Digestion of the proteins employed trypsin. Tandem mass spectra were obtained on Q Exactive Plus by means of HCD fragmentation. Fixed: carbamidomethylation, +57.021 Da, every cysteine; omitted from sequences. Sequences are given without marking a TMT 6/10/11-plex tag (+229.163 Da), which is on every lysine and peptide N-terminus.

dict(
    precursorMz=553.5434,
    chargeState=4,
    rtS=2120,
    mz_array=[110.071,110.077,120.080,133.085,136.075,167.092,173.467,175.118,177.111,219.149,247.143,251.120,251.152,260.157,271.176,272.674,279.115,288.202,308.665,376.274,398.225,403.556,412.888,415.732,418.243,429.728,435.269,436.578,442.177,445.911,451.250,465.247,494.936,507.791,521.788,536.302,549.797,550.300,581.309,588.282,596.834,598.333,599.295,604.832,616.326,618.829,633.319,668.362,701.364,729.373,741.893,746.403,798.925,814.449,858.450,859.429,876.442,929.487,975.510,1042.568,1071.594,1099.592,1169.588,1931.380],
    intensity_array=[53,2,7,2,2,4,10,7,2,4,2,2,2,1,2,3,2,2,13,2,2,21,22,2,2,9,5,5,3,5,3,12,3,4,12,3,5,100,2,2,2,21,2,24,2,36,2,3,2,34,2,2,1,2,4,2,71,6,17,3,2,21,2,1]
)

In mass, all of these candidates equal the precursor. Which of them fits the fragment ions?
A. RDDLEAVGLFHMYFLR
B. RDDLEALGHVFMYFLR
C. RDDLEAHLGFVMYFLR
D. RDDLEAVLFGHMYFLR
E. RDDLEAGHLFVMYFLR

Candidate B. Counting the matched b and y ions gives 14 for A, 25 for B, 17 for C, 14 for D and 17 for E.

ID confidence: confident
Fragment ions: 175.118 -> y1, 288.202 -> y2, 435.269 -> y3, 598.333 -> y4, 729.373 -> y5, 876.442 -> y6, 975.510 -> y7, 1169.588 -> y9, 251.152 -> b2^2+, 616.326 -> b3, 308.665 -> b3^2+, 858.450 -> b5, 429.728 -> b5^2+, 929.487 -> b6, 465.247 -> b6^2+, 1042.568 -> b7, 521.788 -> b7^2+, 1099.592 -> b8, 550.300 -> b8^2+, 618.829 -> b9^2+, 412.888 -> b9^3+, 668.362 -> b10^2+, 445.911 -> b10^3+, 741.893 -> b11^2+, 494.936 -> b11^3+, 271.176 -> y2-17, 418.243 -> y3-17, 581.309 -> y4-17, 599.295 -> b3-17, 1071.594 -> a8, 219.149 -> internal-VF-28, 247.143 -> internal-VF, 251.120 -> internal-FM-28, 279.115 -> internal-FM, 442.177 -> internal-FMY, 110.071 -> imm H, 120.080 -> imm F, 136.075 -> imm Y